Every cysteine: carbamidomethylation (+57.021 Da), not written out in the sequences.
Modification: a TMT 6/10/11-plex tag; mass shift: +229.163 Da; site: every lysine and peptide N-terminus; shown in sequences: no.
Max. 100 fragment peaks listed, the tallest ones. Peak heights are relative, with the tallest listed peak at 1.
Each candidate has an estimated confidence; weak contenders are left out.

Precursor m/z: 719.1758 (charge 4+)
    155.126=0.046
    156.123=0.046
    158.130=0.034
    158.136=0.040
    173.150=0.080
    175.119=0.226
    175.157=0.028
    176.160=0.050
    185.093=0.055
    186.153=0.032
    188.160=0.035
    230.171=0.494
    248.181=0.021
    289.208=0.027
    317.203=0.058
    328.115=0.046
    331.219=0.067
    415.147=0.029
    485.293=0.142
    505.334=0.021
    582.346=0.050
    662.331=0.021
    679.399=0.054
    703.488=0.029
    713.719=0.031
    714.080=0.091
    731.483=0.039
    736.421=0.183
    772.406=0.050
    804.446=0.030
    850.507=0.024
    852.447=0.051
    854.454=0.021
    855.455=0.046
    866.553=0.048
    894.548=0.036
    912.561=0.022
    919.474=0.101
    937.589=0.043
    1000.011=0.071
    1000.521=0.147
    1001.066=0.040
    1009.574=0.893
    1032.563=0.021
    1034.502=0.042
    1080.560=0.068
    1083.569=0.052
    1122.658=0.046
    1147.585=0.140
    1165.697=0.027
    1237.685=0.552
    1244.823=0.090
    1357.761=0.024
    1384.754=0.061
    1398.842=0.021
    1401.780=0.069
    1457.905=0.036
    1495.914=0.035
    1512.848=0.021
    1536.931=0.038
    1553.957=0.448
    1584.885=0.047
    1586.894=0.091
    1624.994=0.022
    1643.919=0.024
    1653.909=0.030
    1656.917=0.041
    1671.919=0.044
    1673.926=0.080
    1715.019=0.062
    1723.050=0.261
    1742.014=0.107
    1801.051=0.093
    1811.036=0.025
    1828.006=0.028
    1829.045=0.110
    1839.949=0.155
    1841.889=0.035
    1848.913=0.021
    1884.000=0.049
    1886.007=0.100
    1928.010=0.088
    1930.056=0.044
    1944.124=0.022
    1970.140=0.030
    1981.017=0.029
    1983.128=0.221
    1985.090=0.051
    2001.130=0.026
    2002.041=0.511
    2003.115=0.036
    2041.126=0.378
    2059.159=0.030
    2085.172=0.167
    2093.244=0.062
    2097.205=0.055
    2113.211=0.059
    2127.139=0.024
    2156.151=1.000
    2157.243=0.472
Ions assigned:
ion	m/z
y1 +R	175.119
y7	1244.823
y10 +PPD	1553.957
y11 +A	1624.994
b1 +T	331.219
b3 +PG	485.293
b4 +P	582.346
b5 +P	679.399
b6 +G	736.421
b18	2157.243
y10-NH3	1536.931
tag ion	230.171
Peptide: TPGPPGLTTTPAPPDKLGGKQR (0.90)
Modifications: only the fixed ones | Monoisotopic mass: 2872.6743 Da | Share of listed intensity explained: 22% | Protein: Retinoic acid-induced protein 1 (RAI1, Q7Z5J4) | Taxon: Homo sapiens | Measured neutral mass: 2872.674 Da

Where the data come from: Source organism: Homo sapiens. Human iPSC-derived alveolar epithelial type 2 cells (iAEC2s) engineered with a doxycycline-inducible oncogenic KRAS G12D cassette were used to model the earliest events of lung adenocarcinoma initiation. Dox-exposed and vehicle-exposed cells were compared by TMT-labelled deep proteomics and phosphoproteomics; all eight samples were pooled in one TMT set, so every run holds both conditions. Sample conditions: strain: iPSC line with NKX2-1 GFP and SFTPC tdTomato reporters; material: iPSC-derived alveolar epithelial type 2 cells; genotype: doxycycline-inducible KRAS G12D in AAVS1; extract: whole proteome; tmt mix: doxycycline vs vehicle. Peptides were generated by digestion with trypsin. MS instrument: Q Exactive HF-X. The software merged each recognised isotope cluster into one peak at charge 1.